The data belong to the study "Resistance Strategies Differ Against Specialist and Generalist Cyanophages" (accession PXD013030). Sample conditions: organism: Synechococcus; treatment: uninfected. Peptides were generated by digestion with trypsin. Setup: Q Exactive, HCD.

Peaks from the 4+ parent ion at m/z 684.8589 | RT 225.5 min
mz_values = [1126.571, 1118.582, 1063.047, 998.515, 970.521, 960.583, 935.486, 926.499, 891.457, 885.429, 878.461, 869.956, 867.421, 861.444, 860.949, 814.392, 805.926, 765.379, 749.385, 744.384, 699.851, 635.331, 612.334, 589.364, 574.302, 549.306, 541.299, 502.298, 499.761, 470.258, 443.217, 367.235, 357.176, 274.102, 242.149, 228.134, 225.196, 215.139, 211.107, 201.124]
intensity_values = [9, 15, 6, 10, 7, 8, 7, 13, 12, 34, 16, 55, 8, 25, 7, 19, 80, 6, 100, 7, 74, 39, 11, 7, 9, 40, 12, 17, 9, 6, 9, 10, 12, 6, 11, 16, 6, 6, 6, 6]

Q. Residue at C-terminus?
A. Residue: arginine (R).

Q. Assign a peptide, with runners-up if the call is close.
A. VQELAASDALQLVEGDLRNPDVLDR
Confidence: 0.99

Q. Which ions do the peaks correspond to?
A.
* 211.11 = b2-NH3
* 228.13 = b2
* 242.15 = int. LQ
* 274.10 = int. ASD
* 357.18 = b3
* 470.26 = b4
* 502.30 = y4
* 541.30 = b5
* 549.31 = y9++
* 612.33 = b6
* 635.33 = y11++
* 699.85 = y12++
* 749.39 = y13++
* 805.93 = y14++
* 814.39 = b8
* 860.95 = y15-H2O++
* 861.44 = y15-NH3++
* 867.42 = b9-H2O
* 869.96 = y15++
* 885.43 = b9
* 926.50 = y16++
* 970.52 = a10
* 998.52 = b10
* 1063.05 = y19++
* 1126.57 = b11

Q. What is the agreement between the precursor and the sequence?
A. Calculated m/z: 684.8595; error: -0.9 ppm.

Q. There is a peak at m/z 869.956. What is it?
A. m/z 869.956 is labelled y15++, which refers to the last 15 residues (QLVEGDLRNPDVLDR), charge 2+.

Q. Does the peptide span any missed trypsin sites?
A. 1: after R18.